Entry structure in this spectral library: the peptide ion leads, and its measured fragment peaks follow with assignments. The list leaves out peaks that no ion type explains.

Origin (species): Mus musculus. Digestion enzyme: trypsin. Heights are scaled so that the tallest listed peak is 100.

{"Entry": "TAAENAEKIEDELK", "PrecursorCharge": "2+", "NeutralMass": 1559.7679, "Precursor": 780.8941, "data": [[470.198,21,"b5-NH3"],[486.261,30,"y4-H2O"],[487.211,54,"b5"],[504.276,17,"y4"],[540.252,26,"b6-H2O"],[615.289,20,"y5-H2O"],[633.311,14,"y5"],[659.335,34,"y11++"],[669.276,27,"b7-H2O"],[687.302,30,"b7"],[694.858,100,"y12++"],[730.382,23,"y13++"],[746.401,45,"y6"],[771.891,63,"prec-H2O++"],[815.401,16,"b8"],[874.484,18,"y7"],[1003.518,49,"y8"],[1172.540,25,"b11"],[1301.564,14,"b12"]]}
ID confidence: near certain, 99%

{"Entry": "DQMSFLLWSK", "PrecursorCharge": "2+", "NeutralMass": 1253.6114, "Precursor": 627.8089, "data": [[375.129,37,"b3"],[420.218,87,"y3"],[533.313,20,"y4"],[646.394,100,"y5"],[793.460,33,"y6"],[880.499,17,"y7"],[1011.530,58,"y8"]]}
ID confidence: near certain, 99%

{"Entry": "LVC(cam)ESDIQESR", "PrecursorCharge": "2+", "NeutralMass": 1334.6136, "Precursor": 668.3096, "data": [[373.185,23,"b3"],[417.706,11,"y7++"],[492.134,16,"internal C(cam)ESD"],[519.239,18,"y4"],[553.232,19,"y9-H2O++"],[562.233,50,"y9++"],[611.770,18,"y10++"],[632.332,50,"y5"],[659.298,19,"prec-H2O++"],[747.355,52,"y6"],[816.379,17,"y7-H2O"],[834.384,48,"y7"],[945.423,14,"b8"],[963.429,100,"y8"],[1105.453,6,"y9-H2O"],[1106.457,9,"y9-NH3"],[1123.466,49,"y9"]]}
ID confidence: near certain, 99%

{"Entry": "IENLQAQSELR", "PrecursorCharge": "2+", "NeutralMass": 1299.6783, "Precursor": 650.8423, "data": [[215.137,4,"a2"],[357.173,21,"b3"],[417.244,5,"y3"],[472.760,7,"y8++"],[504.273,14,"y4"],[529.786,5,"y9++"],[598.324,6,"b5"],[615.301,8,"y5-NH3"],[632.335,28,"y5"],[703.371,64,"y6"],[780.387,5,"b7-NH3"],[814.389,6,"y7-NH3"],[831.426,77,"y7"],[944.509,15,"y8"],[1058.555,100,"y9"]]}
ID confidence: near certain, 99%

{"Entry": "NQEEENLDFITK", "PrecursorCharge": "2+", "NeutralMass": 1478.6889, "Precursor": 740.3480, "data": [[623.339,66,"y5"],[674.312,26,"y11-H2O++"],[683.329,27,"y11++"],[731.350,44,"prec-H2O++"],[736.421,51,"y6"],[850.464,100,"y7"],[857.363,23,"b7"],[979.502,81,"y8"],[1108.542,89,"y9"],[1219.572,19,"y10-H2O"],[1237.587,58,"y10"]]}
ID confidence: near certain, 99%